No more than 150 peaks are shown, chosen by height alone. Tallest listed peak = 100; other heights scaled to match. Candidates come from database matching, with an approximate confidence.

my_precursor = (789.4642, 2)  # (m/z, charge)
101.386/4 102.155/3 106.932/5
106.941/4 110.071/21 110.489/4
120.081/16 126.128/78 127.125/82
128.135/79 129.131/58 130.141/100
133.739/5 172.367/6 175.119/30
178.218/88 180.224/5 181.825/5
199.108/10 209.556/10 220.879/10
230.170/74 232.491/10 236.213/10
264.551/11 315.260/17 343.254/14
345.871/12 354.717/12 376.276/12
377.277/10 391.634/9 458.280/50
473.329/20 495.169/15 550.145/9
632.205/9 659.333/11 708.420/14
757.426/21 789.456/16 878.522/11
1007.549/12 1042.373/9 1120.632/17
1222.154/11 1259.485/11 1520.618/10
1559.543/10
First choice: [+229.1629]-LDLHLGVLPTDR - confident, 99%
Mods: a TMT 6/10/11-plex tag on the N-terminus | Theoretical neutral mass: 1576.9140 Da | Matched intensity: 65% | Backbone bonds with an ion: 7 of 11 | Taxon: Mus musculus | Neutral mass: 1576.914 Da
Fragment matches: 110.071 -> immonium H, 126.128 -> reporter ion, 127.125 -> reporter ion, 128.135 -> reporter ion, 129.131 -> reporter ion, 130.141 -> reporter ion, 175.119 -> y1, 230.170 -> intact tag, 315.260 -> a1, 343.254 -> b1, 458.280 -> b2, 708.420 -> b4, 757.426 -> y7, 789.456 -> p 2+, 878.522 -> b6, 1007.549 -> y9, 1120.632 -> y10

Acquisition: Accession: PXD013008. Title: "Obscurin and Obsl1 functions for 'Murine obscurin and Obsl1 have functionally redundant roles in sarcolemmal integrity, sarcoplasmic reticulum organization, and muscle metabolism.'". Organism(s): Mus musculus. The proteins were cleaved with trypsin. Measured on LTQ Orbitrap Elite (HCD).